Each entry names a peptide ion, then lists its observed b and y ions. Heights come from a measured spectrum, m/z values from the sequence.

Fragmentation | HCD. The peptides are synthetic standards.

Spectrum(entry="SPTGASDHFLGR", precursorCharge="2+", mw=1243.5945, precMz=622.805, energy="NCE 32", peaks={175.12: (13, "y1+"), 185.09: (51, "b2+"), 232.14: (25, "y2+"), 286.14: (16, "b3+"), 343.16: (12, "b4+"), 345.22: (21, "y3+"), 372.69: (3, "y6++"), 414.20: (13, "b5+"), 416.21: (11, "y7++"), 451.73: (13, "y8++"), 480.24: (44, "y9++"), 492.29: (31, "y4+"), 501.23: (3, "b6+"), 530.76: (64, "y10++"), 535.75: (11, "b11++"), 579.29: (96, "y11++"), 616.26: (8, "b7+"), 629.35: (86, "y5+"), 744.38: (24, "y6+"), 753.32: (6, "b8+"), 831.41: (68, "y7+"), 900.38: (7, "b9+"), 902.45: (34, "y8+"), 959.47: (100, "y9+"), 1013.47: (5, "b10+"), 1060.52: (91, "y10+"), 1070.49: (5, "b11+"), 1157.57: (2, "y11+")})

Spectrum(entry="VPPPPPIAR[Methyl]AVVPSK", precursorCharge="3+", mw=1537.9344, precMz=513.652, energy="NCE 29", peaks={147.11: (2, "y1+"), 197.13: (17, "b2+"), 294.18: (1, "b3+"), 331.20: (10, "y3+"), 526.33: (4, "y10++"), 555.35: (4, "b11++"), 574.86: (34, "y11++"), 623.39: (49, "y12++"), 671.91: (100, "y13++"), 720.44: (4, "y14++"), 1051.66: (3, "y10+"), 1148.71: (8, "y11+"), 1245.77: (1, "y12+")})

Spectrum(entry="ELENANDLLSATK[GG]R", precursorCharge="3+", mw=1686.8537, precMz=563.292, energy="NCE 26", peaks={175.12: (5, "y1+"), 243.13: (16, "b2+"), 295.17: (8, "y4++"), 338.69: (12, "y5++"), 395.23: (11, "y6++"), 417.26: (6, "y2+"), 518.30: (22, "y3+"), 566.31: (9, "y9++"), 589.34: (20, "y4+"), 601.83: (16, "y10++"), 658.85: (20, "y11++"), 676.37: (100, "y5+"), 723.37: (25, "y12++"), 786.33: (19, "b7+"), 789.46: (51, "y6+"), 899.41: (11, "b8+")})

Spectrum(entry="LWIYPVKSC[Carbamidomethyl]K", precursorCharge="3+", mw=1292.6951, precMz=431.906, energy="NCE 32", peaks={147.11: (4, "y1+"), 300.17: (48, "b2+"), 307.14: (9, "y2+"), 311.17: (2, "y5++"), 359.70: (92, "y6++"), 394.18: (30, "y3+"), 413.25: (5, "b3+"), 441.23: (34, "y7++"), 497.77: (4, "y8++"), 522.27: (34, "y4+"), 576.32: (2, "b4+"), 590.81: (4, "y9++"), 621.34: (15, "y5+"), 718.39: (100, "y6+"), 881.45: (33, "y7+"), 994.54: (4, "y8+")})

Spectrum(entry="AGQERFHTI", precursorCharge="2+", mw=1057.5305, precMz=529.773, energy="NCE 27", peaks={132.10: (7, "y1+"), 233.15: (44, "y2+"), 370.21: (7, "y3+"), 413.70: (61, "b7++"), 464.23: (100, "b8++"), 465.74: (5, "y7++"), 494.25: (9, "y8++"), 542.27: (7, "b5+"), 689.34: (17, "b6+"), 802.42: (11, "y6+"), 826.40: (55, "b7+")})

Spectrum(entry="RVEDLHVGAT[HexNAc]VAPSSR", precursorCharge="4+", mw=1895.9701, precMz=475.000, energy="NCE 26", peaks={175.12: (2, "y1+"), 223.62: (9, "y4++"), 349.18: (2, "y3+"), 375.70: (100, "b6++"), 425.23: (43, "b7++"), 446.24: (47, "y4+"), 453.74: (35, "b8++"), 489.26: (31, "b9++"), 500.25: (47, "b4+"), 517.27: (36, "y5+"), 613.33: (28, "b5+"), 616.34: (20, "y6+"), 750.39: (23, "b6+")})

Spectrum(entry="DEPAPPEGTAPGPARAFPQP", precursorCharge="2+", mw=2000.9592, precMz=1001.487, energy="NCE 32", peaks={116.07: (2, "y1+"), 245.08: (9, "b2+"), 341.18: (9, "y3+"), 342.13: (12, "b3+"), 413.17: (5, "b4+"), 488.25: (1, "y4+"), 510.22: (2, "b5+"), 746.88: (7, "y15++"), 795.41: (100, "y16++"), 879.45: (2, "y18++"), 883.48: (2, "y8+"), 940.50: (2, "y9+"), 1037.55: (23, "y10+"), 1108.59: (5, "y11+"), 1209.64: (2, "y12+"), 1266.66: (5, "y13+"), 1492.75: (3, "y15+"), 1589.81: (3, "y16+")})

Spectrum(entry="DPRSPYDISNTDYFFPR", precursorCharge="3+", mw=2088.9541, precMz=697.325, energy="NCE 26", peaks={175.12: (7, "y1+"), 272.17: (45, "y2+"), 358.67: (18, "b6++"), 365.19: (2, "y5++"), 369.19: (4, "b3+"), 416.19: (58, "b7++"), 419.24: (50, "y3+"), 456.22: (3, "b4+"), 472.73: (27, "b8++"), 473.23: (12, "y7++"), 516.24: (20, "b9++"), 530.25: (3, "y8++"), 566.31: (68, "y4+"), 573.26: (2, "b10++"), 573.76: (3, "y9++"), 623.79: (20, "b11++"), 630.31: (3, "y10++"), 681.30: (9, "b12++"), 716.34: (100, "b6+"), 729.37: (74, "y5+"), 762.83: (8, "b13++"), 831.36: (78, "b7+"), 836.37: (7, "b14++"), 844.40: (81, "y6+"), 944.45: (48, "b8+"), 945.45: (67, "y7+"), 1031.48: (23, "b9+"), 1059.49: (43, "y8+"), 1145.52: (8, "b10+"), 1146.52: (42, "y9+"), 1246.57: (3, "b11+"), 1361.60: (6, "b12+")})

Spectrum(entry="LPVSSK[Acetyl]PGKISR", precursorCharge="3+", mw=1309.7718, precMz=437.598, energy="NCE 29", peaks={175.12: (3, "y1+"), 211.14: (9, "b2+"), 262.15: (4, "y2+"), 329.21: (10, "y6++"), 375.24: (8, "y3+"), 414.26: (11, "y7++"), 457.77: (10, "y8++"), 501.29: (100, "y9++"), 503.33: (3, "y4+"), 550.82: (53, "y10++"), 560.35: (7, "y5+"), 599.35: (25, "y11++"), 657.40: (71, "y6+"), 827.51: (4, "y7+"), 914.54: (6, "y8+"), 1001.57: (13, "y9+"), 1100.64: (1, "y10+")})

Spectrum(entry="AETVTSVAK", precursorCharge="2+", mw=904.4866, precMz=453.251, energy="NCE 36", peaks={147.11: (30, "y1+"), 201.09: (84, "b2+"), 218.15: (70, "y2+"), 302.13: (11, "b3+"), 317.22: (26, "y3+"), 404.25: (42, "y4+"), 505.30: (100, "y5+"), 604.37: (28, "y6+"), 705.41: (47, "y7+"), 834.46: (4, "y8+")})

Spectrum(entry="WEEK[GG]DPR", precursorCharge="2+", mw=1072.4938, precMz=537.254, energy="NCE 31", peaks={175.12: (5, "y1+"), 272.17: (100, "y2+"), 316.13: (5, "b2+"), 445.17: (2, "b3+"), 629.34: (3, "y4+"), 687.31: (1, "b4+"), 758.38: (13, "y5+"), 802.34: (10, "b5+"), 887.42: (10, "y6+")})